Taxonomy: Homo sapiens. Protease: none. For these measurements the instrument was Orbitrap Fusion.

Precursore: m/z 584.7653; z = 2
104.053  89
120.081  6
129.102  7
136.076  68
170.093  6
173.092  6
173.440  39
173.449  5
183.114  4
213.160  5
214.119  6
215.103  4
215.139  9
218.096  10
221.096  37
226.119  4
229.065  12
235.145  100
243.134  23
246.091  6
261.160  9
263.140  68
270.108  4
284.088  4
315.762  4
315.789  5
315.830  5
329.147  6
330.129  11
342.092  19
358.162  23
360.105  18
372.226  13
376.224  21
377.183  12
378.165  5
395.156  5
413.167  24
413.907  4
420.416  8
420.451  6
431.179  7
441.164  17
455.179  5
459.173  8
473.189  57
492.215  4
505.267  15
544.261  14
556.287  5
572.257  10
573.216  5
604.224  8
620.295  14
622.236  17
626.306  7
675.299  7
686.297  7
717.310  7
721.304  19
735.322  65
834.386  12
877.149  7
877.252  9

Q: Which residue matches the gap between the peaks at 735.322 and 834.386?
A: Difference 99.064, in line with valine (V) (residue mass 99.068).

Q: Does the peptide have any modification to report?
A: No, there is none to report.

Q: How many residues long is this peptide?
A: Residue count: 10.

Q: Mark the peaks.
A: 221.096 = y2, 263.140 = b2, 376.224 = b3, 505.267 = b4, 620.295 = b5, 735.322 = b6, 834.386 = b7, 717.310 = b6-H2O, 235.145 = a2, 213.160 = internal-VI, 214.119 = internal-VN, 215.103 = internal-DV, 215.139 = internal-IE-CO, 218.096 = internal-NM-CO, 243.134 = internal-IE, 246.091 = internal-NM, 329.147 = internal-DVN, 330.129 = internal-DDV, 342.092 = internal-EDD-H2O, 358.162 = internal-IED, 360.105 = internal-EDD, 459.173 = internal-EDDV, 473.189 = internal-IEDD, 104.053 = imm. M, 136.076 = imm. Y

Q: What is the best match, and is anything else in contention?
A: YVIEDDVNMA 0.99

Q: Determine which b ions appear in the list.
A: b2, b3, b4, b5, b6 and b7.

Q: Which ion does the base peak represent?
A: The annotation at m/z 235.145 is a2, which stands for the first 2 residues (YV), charge 1+, minus CO.

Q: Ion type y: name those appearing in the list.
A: y2.